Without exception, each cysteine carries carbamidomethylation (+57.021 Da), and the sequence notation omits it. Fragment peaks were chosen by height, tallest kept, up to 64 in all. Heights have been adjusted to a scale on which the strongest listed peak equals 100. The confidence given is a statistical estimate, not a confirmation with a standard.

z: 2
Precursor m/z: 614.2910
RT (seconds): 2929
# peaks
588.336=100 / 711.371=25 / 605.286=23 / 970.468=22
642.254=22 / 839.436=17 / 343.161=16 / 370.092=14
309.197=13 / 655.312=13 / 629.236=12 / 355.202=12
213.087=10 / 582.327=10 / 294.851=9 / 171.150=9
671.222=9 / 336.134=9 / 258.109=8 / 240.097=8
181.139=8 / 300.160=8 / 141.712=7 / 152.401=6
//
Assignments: y_1 = 181.139; y_3 = 355.202; y_5 = 582.327; y_6 = 711.371; y_7 = 839.436; y_8 = 970.468; b_2 = 258.109; b_2-H2O = 240.097; prec-H2O^2+ = 605.286
Top hit: QEMQEVQSSR[+6.0201] [secure]
Theoretical neutral mass: 1226.5657 Da; Precursor mass error: +1.4 ppm; Share of listed intensity explained: 34%; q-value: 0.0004; Protein match: Heterogeneous nuclear ribonucleoproteins A2/B1 (HNRNPA2B1, P22626); Protein positions: 191-200

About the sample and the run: Species sampled: Homo sapiens. Experimental condition: strain: HEK293T; material: cells; extract: FLAG pull-down of PP7-tagged RNA. The proteins had been digested by trypsin. The instrument in this experiment was Orbitrap Fusion; ions were fragmented by HCD.